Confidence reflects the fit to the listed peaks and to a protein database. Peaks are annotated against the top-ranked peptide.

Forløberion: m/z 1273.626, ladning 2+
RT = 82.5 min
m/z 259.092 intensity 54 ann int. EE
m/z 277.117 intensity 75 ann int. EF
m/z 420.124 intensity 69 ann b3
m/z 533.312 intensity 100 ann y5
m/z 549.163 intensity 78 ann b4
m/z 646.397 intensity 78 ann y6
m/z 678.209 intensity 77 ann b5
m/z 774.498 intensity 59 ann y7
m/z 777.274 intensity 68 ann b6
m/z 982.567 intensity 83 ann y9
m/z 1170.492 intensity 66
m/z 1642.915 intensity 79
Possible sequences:
1. C[Pyro-carbamidomethyl]EFEEVQGFLDQVAHKLPFAAK [low, 40%]

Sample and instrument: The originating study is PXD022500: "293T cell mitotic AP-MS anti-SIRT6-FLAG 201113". The sample was taken from Homo sapiens. The sample: strain: HEK293T; material: cells; treatment: paclitaxel (mitotic arrest); time: mitosis; medium: DMEM with 10% fetal bovine serum; extract: anti-FLAG immunoprecipitation, in-gel digest. Protease used: trypsin. These are HCD spectra acquired on Q Exactive HF.